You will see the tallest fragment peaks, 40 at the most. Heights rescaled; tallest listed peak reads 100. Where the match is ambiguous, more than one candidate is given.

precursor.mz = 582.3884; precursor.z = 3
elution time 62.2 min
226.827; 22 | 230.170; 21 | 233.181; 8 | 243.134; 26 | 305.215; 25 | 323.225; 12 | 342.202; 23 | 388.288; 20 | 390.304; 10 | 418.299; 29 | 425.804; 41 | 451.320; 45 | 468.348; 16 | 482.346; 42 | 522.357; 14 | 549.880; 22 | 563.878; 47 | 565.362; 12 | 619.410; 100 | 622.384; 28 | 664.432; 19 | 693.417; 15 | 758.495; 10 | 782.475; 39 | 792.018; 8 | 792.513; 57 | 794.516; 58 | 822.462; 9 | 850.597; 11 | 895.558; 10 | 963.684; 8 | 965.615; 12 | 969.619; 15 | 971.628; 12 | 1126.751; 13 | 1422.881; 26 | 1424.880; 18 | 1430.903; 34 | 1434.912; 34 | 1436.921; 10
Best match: (tmtpro)-IK(tmtpro)IYPAK(tmtpro)
Conf.: very strong
Mods: a TMTpro tag on the N-terminus, a TMTpro tag on K2 and a TMTpro tag on K7 | Calculated monoisotopic mass: 1744.1433 Da | Matched intensity: 46% | Bond coverage: 6 of 6 | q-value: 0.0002 | From protein: Highly similar to B. subtilis Jag protein (jag, Q6MGL4) | Protein positions: 165-171 | Neutral mass: 1744.143 Da | Order taken from the database: none
Labelled peaks:
305.215	tag ion
390.304	a1
418.299	b1
425.804	b2^2
451.320	y1
482.346	b3^2
522.357	y2
563.878	b4^2
619.410	y3
664.432	y6^2
782.475	y4
850.597	b2
895.558	y5
963.684	b3
1126.751	b4

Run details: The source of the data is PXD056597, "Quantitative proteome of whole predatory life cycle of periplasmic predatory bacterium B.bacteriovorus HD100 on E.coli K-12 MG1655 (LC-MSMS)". The material is from Bdellovibrio bacteriovorus HD100. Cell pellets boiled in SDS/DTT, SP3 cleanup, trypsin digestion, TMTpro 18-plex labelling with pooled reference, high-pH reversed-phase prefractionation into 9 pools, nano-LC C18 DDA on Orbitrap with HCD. Sample conditions: strain: HD100 and K-12 MG1655; material: cell pellet; genotype: wild type; medium: Ca/HEPES buffer. Protease for the digest: trypsin. Spectra were acquired on Orbitrap Fusion Lumos.